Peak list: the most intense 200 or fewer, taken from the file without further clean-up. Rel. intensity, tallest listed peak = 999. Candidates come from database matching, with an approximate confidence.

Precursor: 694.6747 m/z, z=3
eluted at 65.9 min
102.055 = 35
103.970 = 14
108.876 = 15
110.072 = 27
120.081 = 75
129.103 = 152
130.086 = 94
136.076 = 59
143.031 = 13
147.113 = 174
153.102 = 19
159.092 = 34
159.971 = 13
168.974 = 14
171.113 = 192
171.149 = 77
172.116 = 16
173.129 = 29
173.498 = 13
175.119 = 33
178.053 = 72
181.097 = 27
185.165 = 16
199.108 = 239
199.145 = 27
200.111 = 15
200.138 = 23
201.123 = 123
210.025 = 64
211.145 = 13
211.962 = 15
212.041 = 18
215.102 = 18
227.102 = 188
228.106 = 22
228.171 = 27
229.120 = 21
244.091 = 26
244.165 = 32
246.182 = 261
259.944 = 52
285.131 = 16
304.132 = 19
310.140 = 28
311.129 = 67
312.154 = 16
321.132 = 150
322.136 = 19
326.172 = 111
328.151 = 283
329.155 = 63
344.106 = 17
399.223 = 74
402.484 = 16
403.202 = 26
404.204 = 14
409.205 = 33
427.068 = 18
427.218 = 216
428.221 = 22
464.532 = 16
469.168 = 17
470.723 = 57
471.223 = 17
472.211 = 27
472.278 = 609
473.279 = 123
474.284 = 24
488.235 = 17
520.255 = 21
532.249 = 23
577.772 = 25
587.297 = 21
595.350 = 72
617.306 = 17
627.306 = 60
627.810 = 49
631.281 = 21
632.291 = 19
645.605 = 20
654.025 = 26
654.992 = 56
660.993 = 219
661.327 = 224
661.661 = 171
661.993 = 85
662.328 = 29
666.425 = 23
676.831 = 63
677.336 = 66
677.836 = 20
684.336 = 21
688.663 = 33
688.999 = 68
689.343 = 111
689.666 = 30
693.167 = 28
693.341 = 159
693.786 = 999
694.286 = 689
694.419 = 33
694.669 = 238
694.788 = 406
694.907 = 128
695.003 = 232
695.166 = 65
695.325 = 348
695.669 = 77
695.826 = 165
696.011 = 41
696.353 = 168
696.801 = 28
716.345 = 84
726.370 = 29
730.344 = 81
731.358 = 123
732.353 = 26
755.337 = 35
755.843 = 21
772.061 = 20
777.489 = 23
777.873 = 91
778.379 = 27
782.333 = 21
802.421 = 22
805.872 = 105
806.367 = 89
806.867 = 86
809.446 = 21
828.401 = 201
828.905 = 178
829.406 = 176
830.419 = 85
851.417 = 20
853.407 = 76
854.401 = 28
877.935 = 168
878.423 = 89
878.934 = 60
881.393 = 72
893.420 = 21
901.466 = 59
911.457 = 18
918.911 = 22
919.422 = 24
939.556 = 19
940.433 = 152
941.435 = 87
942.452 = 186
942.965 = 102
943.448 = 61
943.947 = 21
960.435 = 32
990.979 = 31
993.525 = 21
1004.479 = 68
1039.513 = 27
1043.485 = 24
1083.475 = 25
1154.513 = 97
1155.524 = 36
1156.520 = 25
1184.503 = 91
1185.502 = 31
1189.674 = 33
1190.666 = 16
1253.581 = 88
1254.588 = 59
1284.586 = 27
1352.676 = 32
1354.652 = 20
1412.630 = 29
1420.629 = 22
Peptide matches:
#1 TPEVTCVVVDVSHEDPEVK, probability 99%
Modified residues: none | Molecular formula: C89H144N22O33S | Error: +1.7 ppm | Matched intensity: 53% | Neutral mass: 2081.002 Da | Order taken from the database: P16-E17
Ions assigned:
  147.11 y1
  246.18 y2
  472.28 y4
  587.30 y5
  716.35 y6
  853.41 y7
  940.43 y8
  470.72 y8++
  1039.51 y9
  520.26 y9++
  1154.51 y10
  577.77 y10++
  1253.58 y11
  627.31 y11++
  1352.68 y12
  676.83 y12++
  726.37 y13++
  777.87 y14++
  828.40 y15++
  877.94 y16++
  942.45 y17++
  990.98 y18++
  660.99 y18+++
  199.11 b2
  328.15 b3
  427.22 b4
  631.28 b6
  730.34 b7
  805.87 b15++
  918.91 b17++
  129.10 y1-H2O
  130.09 y1-NH3
  228.17 y2-H2O
  181.10 b2-H2O
  310.14 b3-H2O
  409.21 b4-H2O
  171.11 a2
  399.22 a4
  688.66 parent-H2O+++
  689.00 parent-NH3+++
  694.67 parent+++
  171.15 internal VV-CO
  173.13 internal VT-CO
  199.15 internal VV
  201.12 internal VT
  215.10 internal VD
  227.10 internal PE
  229.12 internal EV
  304.13 internal VTC
  326.17 internal PEV
  403.20 internal VTCV
  469.17 internal SHED
  102.06 immonium E
  110.07 immonium H
  172.12 a2 iso1
  200.11 b2 iso1
  228.11 internal PE iso1
  329.16 b3 iso1
  404.20 internal VTCV iso1
  428.22 b4 iso1
  471.22 y8++ iso1
  473.28 y4 iso1
  474.28 y4 iso2
  627.81 y11++ iso1
  661.33 y18+++ iso1
  661.66 y18+++ iso2
  661.99 y18+++ iso3
  677.34 y12++ iso1
  677.84 y12++ iso2
  695.00 parent+++ iso1
  778.38 y14++ iso1
  828.91 y15++ iso1
  829.41 y15++ iso2
  941.44 y8 iso1
  1155.52 y10 iso1
  1156.52 y10 iso2
  1254.59 y11 iso1

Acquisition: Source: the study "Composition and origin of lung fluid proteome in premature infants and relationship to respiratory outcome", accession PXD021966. Species: Homo sapiens. Sample details: material: tracheal aspirate; clinical group: intubated premature infant with lung injury. Proteins were digested with trypsin. Acquired on Q Exactive with HCD.